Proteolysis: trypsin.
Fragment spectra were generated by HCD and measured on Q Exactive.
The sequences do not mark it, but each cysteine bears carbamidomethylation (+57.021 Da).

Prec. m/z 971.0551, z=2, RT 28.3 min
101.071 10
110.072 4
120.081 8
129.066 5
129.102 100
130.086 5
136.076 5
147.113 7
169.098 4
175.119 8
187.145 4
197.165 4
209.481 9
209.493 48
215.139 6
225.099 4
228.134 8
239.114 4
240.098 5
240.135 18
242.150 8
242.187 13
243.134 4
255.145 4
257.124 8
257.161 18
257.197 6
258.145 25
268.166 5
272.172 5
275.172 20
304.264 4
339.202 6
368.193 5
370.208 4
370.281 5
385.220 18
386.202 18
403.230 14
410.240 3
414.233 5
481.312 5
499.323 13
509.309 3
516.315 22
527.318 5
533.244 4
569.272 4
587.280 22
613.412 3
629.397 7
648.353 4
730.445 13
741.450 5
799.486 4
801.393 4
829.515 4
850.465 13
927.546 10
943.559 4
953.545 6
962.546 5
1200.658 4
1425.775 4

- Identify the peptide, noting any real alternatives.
  LKKELEEQNVTLLQQK - almost certain, 99%

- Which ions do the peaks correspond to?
  y1 (147.113) | y2 (275.172) | y3 (403.230) | y4 (516.315) | y5 (629.397) | y6 (730.445) | y7 (829.515) | y8 (943.559) | y10 (1200.658) | y14^2 (850.465) | b2 (242.187) | b3 (370.281) | b4 (499.323) | b6 (741.450) | y1-18 (129.102) | y1-17 (130.086) | y2-18 (257.161) | y2-17 (258.145) | y3-18 (385.220) | y3-17 (386.202) | b4-18 (481.312) | parent-17^2 (962.546) | internal-LQQ (370.208) | imm(Q) (101.071)

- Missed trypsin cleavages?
  Yes, 2: after K2 and K3.